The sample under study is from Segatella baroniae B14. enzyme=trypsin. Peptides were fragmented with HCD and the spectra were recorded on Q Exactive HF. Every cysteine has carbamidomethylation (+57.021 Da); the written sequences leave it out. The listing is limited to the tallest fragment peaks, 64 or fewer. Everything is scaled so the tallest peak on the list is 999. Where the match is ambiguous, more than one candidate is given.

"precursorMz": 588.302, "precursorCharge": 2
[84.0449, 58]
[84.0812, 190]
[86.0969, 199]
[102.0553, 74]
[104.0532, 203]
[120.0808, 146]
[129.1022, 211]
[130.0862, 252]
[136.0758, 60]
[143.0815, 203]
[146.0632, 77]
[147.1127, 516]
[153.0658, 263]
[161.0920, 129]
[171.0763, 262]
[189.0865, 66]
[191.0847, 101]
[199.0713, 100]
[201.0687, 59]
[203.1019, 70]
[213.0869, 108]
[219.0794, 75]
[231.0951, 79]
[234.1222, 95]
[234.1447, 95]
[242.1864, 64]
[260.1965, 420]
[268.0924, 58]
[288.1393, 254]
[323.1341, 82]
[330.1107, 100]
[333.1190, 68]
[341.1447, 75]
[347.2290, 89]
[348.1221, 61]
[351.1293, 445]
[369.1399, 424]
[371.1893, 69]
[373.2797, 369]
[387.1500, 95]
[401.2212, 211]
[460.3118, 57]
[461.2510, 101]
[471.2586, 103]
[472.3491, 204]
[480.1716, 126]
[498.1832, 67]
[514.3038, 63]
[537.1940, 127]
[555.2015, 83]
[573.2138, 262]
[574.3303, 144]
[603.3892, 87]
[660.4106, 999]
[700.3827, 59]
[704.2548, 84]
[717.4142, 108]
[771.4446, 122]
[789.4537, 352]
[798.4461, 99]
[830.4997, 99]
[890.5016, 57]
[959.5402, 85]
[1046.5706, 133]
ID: (pyro)-QSSTEGMVLLK (very strong, 99%)
Elemental formula: C50H86N12O18S
Calculated mass: 1174.5904 Da
Share of listed intensity explained: 66%
Backbone bonds with an ion: 9 of 10
Observed mass: 1174.589 Da
Order taken from the database: Q1-S2
Peak assignments: 84.04 a1 | 84.08 Imm-K-NH3 | 86.10 Imm-L/I | 102.06 Imm-E | 104.05 Imm-M | 129.10 y1-H2O | 130.09 y1-NH3 | 147.11 y1 | 161.09 ST-CO internal | 171.08 a2 | 189.09 ST internal | 199.07 b2 | 203.10 TE-CO internal | 213.09 TE-H2O internal | 231.10 TE internal | 242.19 y2-H2O | 260.20 y2 | 268.09 b3-H2O | 288.14 GMV internal | 369.14 b4-H2O | 373.28 y3 | 387.15 b4 | 401.22 GMVL internal | 472.35 y4 | 498.18 b5-H2O | 555.20 b6-H2O | 573.21 b6 | 603.39 y5 | 660.41 y6 | 704.25 b7 | 771.44 y7-H2O | 789.45 y7 | 890.50 y8